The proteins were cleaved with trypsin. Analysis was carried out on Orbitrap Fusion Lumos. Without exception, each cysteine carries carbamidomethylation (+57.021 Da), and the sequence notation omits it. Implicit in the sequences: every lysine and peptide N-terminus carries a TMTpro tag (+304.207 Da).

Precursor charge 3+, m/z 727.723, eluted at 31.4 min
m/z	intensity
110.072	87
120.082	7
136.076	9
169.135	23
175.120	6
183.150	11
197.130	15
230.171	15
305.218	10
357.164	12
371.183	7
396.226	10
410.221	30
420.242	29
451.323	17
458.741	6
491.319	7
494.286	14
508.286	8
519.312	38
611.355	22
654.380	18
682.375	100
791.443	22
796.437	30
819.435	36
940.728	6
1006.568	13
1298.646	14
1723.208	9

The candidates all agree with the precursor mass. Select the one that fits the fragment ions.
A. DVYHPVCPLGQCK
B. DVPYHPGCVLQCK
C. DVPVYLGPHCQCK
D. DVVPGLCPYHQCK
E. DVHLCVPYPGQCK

A, namely DVYHPVCPLGQCK.

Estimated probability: 99%
Peak assignments: immonium H = 110.07; immonium Y = 136.08; int(PV-CO) = 169.14; int(PV) = 197.13; int(PLGQ) = 396.23; b4++ = 410.22; b1+ = 420.24; y1+ = 451.32; b5++ = 458.74; a2+ = 491.32; b6++ = 508.29; b2+ = 519.31; y2+ = 611.36; a3+ = 654.38; b3+ = 682.38; a4+ = 791.44; y4+ = 796.44; b4+ = 819.44; y6+ = 1006.57